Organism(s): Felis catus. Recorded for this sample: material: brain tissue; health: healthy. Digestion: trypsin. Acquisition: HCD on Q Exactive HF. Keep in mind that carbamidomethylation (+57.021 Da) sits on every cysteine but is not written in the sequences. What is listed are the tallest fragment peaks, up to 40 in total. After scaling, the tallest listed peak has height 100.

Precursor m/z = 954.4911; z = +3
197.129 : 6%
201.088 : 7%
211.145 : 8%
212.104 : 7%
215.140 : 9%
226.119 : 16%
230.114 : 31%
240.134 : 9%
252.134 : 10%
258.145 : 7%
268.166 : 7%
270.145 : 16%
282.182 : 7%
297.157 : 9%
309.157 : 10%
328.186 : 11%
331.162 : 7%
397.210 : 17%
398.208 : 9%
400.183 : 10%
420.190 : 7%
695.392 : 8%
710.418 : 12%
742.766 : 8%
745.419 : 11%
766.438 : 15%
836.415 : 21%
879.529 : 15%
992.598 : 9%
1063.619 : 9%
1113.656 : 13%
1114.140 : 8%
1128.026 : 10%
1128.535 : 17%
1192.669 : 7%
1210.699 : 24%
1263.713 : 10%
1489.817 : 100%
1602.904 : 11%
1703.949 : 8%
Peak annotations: 695.39 [y6], 766.44 [y7 +A], 879.53 [y8 +L], 992.60 [y9 +L], 1063.62 [y10 +A], 1192.67 [y11 +E], 1263.71 [y12 +A], 1489.82 [y14 +PE], 745.42 [y14^2], 1602.90 [y15 +L], 1703.95 [y16 +T], 230.11 [b2 +TQ], 331.16 [b3 +T], 212.10 [b2-18], 400.18 [b4-18], 197.13 [internal TL-18], 201.09 [internal EA], 211.15 [internal LP], 215.14 [internal TL], 226.12 [internal GPA], 240.13 [internal SVA-18], 252.13 [internal PAT-18], 258.15 [internal SVA], 270.15 [internal PAT]
Assignment: TQTSVASEEGPATLPEAEALLAQHAALR (fairly high, 90%)
Mods: none
Calculated monoisotopic mass: 2860.4567 Da
Share of listed intensity explained: 64%
Bonds covered: 12 of 27
Protein: Spectrin beta chain (SPTBN2, A0ABI8ASC8)
Protein's organism: Felis catus
Order taken from the database: T1-Q2, S4-A12, P15-E16, Q23-R28